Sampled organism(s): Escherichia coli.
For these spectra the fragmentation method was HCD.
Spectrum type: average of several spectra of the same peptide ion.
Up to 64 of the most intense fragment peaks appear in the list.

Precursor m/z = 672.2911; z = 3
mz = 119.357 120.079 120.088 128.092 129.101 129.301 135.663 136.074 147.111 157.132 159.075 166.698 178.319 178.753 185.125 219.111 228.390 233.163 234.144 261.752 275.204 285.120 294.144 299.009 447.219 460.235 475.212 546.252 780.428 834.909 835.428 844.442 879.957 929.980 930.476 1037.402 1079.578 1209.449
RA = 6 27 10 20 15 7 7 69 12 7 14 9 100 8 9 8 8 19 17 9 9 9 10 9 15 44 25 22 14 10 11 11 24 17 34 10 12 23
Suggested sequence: Q(-17.03)TVYAFLGDGEM(+15.99)DEPESK 0.90
Modifications: cyclisation to pyroglutamate on Q1 and oxidation on M12; Calculated mass: 2013.8514 Da; Bond coverage: 7 of 17; From protein: Pyruvate dehydrogenase E1 component (aceE, P0AFG8); Residues: 223-240
Matched peaks:
F immonium: 120.079
y(1)-H2O: 129.101
Y immonium: 136.074
y(1): 147.111
y(2): 234.144
b(3)-H2O: 294.144
a(4): 447.219
y(4): 460.235
b(4): 475.212
b(5): 546.252
y(9): 1037.402
y(11): 1209.449